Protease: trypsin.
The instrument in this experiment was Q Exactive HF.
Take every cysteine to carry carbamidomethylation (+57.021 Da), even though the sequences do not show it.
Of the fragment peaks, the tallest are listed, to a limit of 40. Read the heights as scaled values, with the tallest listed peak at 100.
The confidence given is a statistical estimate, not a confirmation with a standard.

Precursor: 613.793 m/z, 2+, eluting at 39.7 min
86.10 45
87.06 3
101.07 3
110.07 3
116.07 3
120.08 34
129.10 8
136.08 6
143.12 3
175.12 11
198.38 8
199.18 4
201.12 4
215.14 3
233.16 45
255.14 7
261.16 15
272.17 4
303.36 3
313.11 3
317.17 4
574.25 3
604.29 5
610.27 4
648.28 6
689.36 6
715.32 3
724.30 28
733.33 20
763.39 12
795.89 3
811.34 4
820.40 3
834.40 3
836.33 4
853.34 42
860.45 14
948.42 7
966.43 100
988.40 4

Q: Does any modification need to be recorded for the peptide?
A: No, nothing to report.

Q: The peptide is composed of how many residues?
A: Residues: 10.

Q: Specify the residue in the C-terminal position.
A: Residue: arginine (R).

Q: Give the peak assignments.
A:
y1 +R: 175.12
y6: 724.30
y7 +E: 853.34
y8 +L: 966.43
b2 +FI: 261.16
b8-NH3: 948.42
a2: 233.16
imm L/I: 86.10
imm N: 87.06
imm F: 120.08

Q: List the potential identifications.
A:
1) FILENTCSSR | 99%

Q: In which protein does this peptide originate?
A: Putative clasp2 protein (A0A5K4EUM0), residues 179 to 188 (other genes whose proteins hold it: 4).